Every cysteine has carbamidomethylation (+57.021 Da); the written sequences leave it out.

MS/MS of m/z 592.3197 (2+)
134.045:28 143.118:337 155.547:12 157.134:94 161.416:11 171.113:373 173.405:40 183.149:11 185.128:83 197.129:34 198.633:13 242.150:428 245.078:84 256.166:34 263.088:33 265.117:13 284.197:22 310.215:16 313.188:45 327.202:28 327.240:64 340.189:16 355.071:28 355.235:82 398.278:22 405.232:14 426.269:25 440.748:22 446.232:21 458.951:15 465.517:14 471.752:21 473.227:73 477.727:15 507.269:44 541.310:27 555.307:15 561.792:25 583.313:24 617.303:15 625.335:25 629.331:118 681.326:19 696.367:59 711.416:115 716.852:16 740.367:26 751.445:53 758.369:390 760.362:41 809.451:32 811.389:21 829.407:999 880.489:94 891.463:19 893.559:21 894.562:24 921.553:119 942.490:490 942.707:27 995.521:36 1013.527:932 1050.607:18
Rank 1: AVALAERPIED
How sure: very strong, 99%
Not ruled out: nothing close
PTMs: none
Formula: C51H86N14O18
Monoisotopic mass: 1182.6245 Da
Bonds covered: 8 of 10
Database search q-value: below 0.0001
Termini: one end was not made by the enzyme
Peak labels:
134.045 28 y1
143.118 337 a2
155.547 12 unknown
157.134 94 internal AL-CO
161.416 11 unknown
171.113 373 b2
173.405 40 unknown
183.149 11 unknown
185.128 83 internal AL
197.129 34 unknown
198.633 13 unknown
242.150 428 b3
245.078 84 y2-H2O
256.166 34 internal ALA
263.088 33 y2
265.117 13 unknown
284.197 22 internal VAL
310.215 16 unknown
313.188 45 unknown
327.202 28 unknown
327.240 64 a4
340.189 16 internal PIE
355.071 28 unknown
355.235 82 b4
398.278 22 a5
405.232 14 unknown
426.269 25 b5
440.748 22 unknown
446.232 21 unknown
458.951 15 unknown
465.517 14 unknown
471.752 21 y8++
473.227 73 y4
477.727 15 unknown
507.269 44 y9++
541.310 27 unknown
555.307 15 unknown
561.792 25 unknown
583.313 24 p-H2O++
617.303 15 unknown
625.335 25 unknown
629.331 118 y5
681.326 19 unknown
696.367 59 unknown
711.416 115 b7
716.852 16 unknown
740.367 26 unknown
751.445 53 unknown
758.369 390 y6
760.362 41 unknown
809.451 32 unknown
811.389 21 y7-H2O
829.407 999 y7
880.489 94 unknown
891.463 19 unknown
893.559 21 a9
894.562 24 unknown
921.553 119 b9
942.490 490 y8
942.707 27 unknown
995.521 36 y9-H2O
1013.527 932 y9
1050.607 18 unknown

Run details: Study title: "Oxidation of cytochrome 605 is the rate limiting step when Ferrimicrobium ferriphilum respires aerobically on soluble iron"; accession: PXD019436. Organism: Ferrimicrobium acidiphilum DSM 19497. Protein digestion was performed with trypsin. The peptide ions were fragmented by HCD; the mass spectrometer was Orbitrap Fusion.